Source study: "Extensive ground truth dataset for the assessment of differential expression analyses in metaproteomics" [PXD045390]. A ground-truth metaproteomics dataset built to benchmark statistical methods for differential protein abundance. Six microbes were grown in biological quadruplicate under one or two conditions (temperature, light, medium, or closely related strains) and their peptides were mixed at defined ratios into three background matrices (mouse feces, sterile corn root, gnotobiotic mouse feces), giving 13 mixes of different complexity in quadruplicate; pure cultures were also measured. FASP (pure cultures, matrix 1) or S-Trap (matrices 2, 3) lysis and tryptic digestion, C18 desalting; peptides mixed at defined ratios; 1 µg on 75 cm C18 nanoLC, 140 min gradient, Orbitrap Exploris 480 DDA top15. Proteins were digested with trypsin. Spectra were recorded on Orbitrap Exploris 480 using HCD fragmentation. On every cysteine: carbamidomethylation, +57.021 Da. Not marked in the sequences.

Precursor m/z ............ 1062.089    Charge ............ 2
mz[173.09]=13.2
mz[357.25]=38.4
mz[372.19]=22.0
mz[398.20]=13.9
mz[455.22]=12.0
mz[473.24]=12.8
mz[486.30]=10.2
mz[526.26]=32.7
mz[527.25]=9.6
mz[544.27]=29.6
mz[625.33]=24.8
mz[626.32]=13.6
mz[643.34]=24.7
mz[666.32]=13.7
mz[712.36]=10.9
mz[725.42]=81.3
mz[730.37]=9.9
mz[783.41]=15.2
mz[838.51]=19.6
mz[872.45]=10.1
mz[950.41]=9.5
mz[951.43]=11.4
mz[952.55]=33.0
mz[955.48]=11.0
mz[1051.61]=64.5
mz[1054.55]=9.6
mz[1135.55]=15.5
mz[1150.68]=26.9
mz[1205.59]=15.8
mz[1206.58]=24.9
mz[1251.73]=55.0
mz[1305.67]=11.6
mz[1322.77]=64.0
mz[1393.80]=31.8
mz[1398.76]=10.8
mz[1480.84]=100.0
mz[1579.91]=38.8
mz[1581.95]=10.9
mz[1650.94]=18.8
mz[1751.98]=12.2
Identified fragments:
1480.84  y15
725.42  y7
1051.61  y10
1322.77  y13
1251.73  y12
1579.91  y16
357.25  y3
952.55  y9
526.26  b6-H2O
1393.80  y14
544.27  b6
1150.68  y11
625.33  b7-H2O
643.34  b7
372.19  b4
838.51  y8
1650.94  y17
783.41  b9-H2O
173.09  b2
473.24  b5
1751.98  y18
455.22  b5-H2O
955.48  b11-H2O
712.36  b8-H2O
1398.76  b15
486.30  y4
872.45  b10
730.37  b8
527.25  b6-NH3
1054.55  b12-H2O
Top candidate: TAAQTAVSAATVVNLPAAEPLK
Certainty: 99%
Other possibilities: nothing close
Formula: C93H159N25O31; Monoisotopic mass: 2122.1634 Da; Share of listed intensity explained: 86%; Cleavages seen: 15 of 21; Neutral mass: 2122.163 Da; Residues the ladder does not order: T1-A2, A3-Q4, P16-A18, P20-K22